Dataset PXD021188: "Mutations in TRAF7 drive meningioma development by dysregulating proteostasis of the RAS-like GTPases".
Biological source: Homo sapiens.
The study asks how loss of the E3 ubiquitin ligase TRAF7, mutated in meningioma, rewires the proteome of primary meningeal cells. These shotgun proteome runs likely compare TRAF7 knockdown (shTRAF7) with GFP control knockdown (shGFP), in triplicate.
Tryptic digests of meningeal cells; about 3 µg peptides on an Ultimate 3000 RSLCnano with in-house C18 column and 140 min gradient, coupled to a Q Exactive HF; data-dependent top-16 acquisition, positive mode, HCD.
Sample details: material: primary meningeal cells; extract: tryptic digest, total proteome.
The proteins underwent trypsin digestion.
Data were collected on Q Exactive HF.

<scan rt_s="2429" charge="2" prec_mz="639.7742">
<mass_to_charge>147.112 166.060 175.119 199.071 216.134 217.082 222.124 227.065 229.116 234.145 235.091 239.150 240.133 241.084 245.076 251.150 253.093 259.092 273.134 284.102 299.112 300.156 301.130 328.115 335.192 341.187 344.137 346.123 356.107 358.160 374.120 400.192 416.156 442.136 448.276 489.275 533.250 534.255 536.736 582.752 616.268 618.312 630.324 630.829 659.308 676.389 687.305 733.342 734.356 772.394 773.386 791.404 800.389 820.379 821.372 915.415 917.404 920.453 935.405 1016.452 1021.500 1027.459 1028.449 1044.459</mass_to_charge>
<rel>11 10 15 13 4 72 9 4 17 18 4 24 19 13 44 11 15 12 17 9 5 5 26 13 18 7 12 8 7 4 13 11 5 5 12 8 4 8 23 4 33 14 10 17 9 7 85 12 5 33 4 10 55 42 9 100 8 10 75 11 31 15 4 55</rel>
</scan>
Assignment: ARGDSEALDEES
Reliability: 0.99
Modifications: none
Calculated monoisotopic mass: 1277.5372 Da
Mass error: -2.6 ppm
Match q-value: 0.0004
From protein: Hepatoma-derived growth factor-related protein 2 (HDGFL2, Q7Z4V5)
Location: 660-671
Taxon: Homo sapiens
Residues the ladder does not order: A1-D4, S5-E6, E11-S12
Interpreted peaks:
mz,ion
915.415,b9+
687.305,b7+
217.082,y2-H2O+
800.389,b8+
1044.459,b10+
616.268,b6+
772.394,a8+
374.120,int(DEE)
400.192,b4+
659.308,a7+
346.123,y3-H2O+
356.107,int(DEE-H2O)
300.156,int(ALD)
358.160,int(LDE)
235.091,y2+